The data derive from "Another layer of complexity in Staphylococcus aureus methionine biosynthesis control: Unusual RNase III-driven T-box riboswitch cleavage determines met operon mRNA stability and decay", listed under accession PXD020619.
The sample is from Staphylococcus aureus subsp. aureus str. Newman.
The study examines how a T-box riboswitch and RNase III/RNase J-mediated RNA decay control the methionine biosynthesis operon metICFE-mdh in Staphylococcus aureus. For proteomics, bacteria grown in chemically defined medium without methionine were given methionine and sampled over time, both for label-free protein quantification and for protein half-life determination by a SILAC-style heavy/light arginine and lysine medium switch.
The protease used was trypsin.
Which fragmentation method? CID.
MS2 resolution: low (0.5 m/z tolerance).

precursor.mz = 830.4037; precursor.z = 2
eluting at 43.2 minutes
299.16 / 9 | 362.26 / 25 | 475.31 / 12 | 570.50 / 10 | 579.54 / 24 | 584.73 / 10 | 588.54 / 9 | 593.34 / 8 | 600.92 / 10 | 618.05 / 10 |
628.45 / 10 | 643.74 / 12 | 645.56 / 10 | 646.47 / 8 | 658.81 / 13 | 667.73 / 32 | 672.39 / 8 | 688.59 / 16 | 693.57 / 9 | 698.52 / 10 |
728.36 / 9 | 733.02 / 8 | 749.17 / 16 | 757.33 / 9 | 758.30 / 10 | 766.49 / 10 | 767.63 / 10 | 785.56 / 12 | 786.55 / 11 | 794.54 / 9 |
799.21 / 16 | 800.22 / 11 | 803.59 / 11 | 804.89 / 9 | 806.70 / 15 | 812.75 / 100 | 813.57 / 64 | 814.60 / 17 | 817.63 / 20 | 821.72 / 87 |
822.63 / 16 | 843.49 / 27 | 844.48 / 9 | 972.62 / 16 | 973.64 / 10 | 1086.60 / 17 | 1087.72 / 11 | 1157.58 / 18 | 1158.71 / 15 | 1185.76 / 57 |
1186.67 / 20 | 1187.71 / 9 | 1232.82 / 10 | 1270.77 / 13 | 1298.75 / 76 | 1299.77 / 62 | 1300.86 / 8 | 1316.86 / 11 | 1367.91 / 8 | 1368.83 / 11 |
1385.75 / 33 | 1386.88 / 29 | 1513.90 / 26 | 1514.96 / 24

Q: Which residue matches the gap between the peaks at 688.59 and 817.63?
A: The separation is 129.04, consistent with glutamate (E) at residue mass 129.04.

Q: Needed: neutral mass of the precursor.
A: It comes to 1658.793 Da, via (m/z − 1.00728) × 2.

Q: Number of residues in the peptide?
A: It has 14 residues.

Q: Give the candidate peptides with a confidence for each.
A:
1. YYTGSRDENVLSQK (99%)

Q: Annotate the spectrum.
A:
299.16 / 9 n/a | 362.26 / 25 y(3) | 475.31 / 12 y(4) | 570.50 / 10 n/a | 579.54 / 24 n/a | 584.73 / 10 n/a | 588.54 / 9 y(10)^2 | 593.34 / 8 n/a | 600.92 / 10 n/a | 618.05 / 10 n/a |
628.45 / 10 n/a | 643.74 / 12 n/a | 645.56 / 10 n/a | 646.47 / 8 n/a | 658.81 / 13 n/a | 667.73 / 32 y(12)^2 | 672.39 / 8 n/a | 688.59 / 16 y(6) | 693.57 / 9 n/a | 698.52 / 10 n/a |
728.36 / 9 b(6) | 733.02 / 8 n/a | 749.17 / 16 y(13)^2 | 757.33 / 9 n/a | 758.30 / 10 n/a | 766.49 / 10 n/a | 767.63 / 10 n/a | 785.56 / 12 n/a | 786.55 / 11 n/a | 794.54 / 9 n/a |
799.21 / 16 n/a | 800.22 / 11 n/a | 803.59 / 11 n/a | 804.89 / 9 n/a | 806.70 / 15 n/a | 812.75 / 100 n/a | 813.57 / 64 n/a | 814.60 / 17 n/a | 817.63 / 20 y(7) | 821.72 / 87 precursor-H2O^2 |
822.63 / 16 n/a | 843.49 / 27 b(7) | 844.48 / 9 b(7) 13C | 972.62 / 16 b(8) | 973.64 / 10 b(8) 13C | 1086.60 / 17 b(9) | 1087.72 / 11 b(9) 13C | 1157.58 / 18 n/a | 1158.71 / 15 n/a | 1185.76 / 57 b(10) |
1186.67 / 20 b(10) 13C | 1187.71 / 9 n/a | 1232.82 / 10 y(11) | 1270.77 / 13 a(11) | 1298.75 / 76 b(11) | 1299.77 / 62 b(11) 13C | 1300.86 / 8 n/a | 1316.86 / 11 n/a | 1367.91 / 8 n/a | 1368.83 / 11 b(12)-NH3 |
1385.75 / 33 b(12) | 1386.88 / 29 b(12) 13C | 1513.90 / 26 b(13) | 1514.96 / 24 b(13) 13C

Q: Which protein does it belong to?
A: Ribulose-5-phosphate reductase (tarJ, A0A0H3K5U9), residues 44 to 57.